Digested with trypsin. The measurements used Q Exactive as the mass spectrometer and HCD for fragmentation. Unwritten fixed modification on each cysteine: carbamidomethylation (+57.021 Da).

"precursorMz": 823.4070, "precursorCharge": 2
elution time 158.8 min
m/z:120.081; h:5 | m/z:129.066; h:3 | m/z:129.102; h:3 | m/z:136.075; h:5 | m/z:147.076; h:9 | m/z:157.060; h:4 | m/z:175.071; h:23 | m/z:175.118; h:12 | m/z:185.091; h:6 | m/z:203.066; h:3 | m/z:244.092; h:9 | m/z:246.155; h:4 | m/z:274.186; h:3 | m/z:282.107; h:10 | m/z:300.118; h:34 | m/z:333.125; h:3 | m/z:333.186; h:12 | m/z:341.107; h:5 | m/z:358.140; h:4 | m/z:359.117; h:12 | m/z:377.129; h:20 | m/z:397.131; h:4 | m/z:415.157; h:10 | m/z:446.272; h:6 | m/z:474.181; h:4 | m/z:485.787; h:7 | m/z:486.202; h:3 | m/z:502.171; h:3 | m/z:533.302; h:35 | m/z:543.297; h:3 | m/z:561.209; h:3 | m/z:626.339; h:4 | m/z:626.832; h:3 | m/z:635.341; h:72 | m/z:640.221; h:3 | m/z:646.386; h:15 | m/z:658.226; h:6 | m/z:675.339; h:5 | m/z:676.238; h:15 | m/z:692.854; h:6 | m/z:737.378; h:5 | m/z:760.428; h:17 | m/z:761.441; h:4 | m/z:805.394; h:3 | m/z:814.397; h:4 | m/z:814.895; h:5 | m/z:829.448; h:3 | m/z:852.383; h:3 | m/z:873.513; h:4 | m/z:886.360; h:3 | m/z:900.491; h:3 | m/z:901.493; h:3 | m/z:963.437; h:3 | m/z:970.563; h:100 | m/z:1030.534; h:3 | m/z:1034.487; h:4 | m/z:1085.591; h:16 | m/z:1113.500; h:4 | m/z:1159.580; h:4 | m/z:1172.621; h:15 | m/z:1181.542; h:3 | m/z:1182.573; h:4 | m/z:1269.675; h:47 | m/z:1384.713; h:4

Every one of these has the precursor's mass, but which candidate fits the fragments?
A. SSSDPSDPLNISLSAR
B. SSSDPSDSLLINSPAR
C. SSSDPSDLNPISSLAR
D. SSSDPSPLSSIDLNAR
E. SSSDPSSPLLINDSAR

Answer A: SSSDPSDPLNISLSAR.

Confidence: very high, 99%
Annotated peaks:
- y9, 970.563
- y12^2, 635.341
- y12, 1269.675
- y5, 533.302
- internal SDP, 300.118
- b2, 175.071
- b4, 377.129
- y7, 760.428
- y10, 1085.591
- y11, 1172.621
- b7, 676.238
- y6, 646.386
- y3, 333.186
- b4-H2O, 359.117
- y1, 175.118
- internal SDP-H2O, 282.107
- a2, 147.076
- b3-H2O, 244.092
- y9^2, 485.787
- b7-H2O, 658.226
- y4, 446.272
- internal PS, 185.091
- y13^2, 692.854
- p-NH3^2, 814.895
- y12-H2O^2, 626.339
- p-H2O^2, 814.397
- b11, 1113.500
- y8, 873.513
- y2, 246.155
- b5, 474.181
- b2-H2O, 157.060
- y13, 1384.713
- b6, 561.209
- y12-NH3^2, 626.832
- y10^2, 543.297
- internal SD, 203.066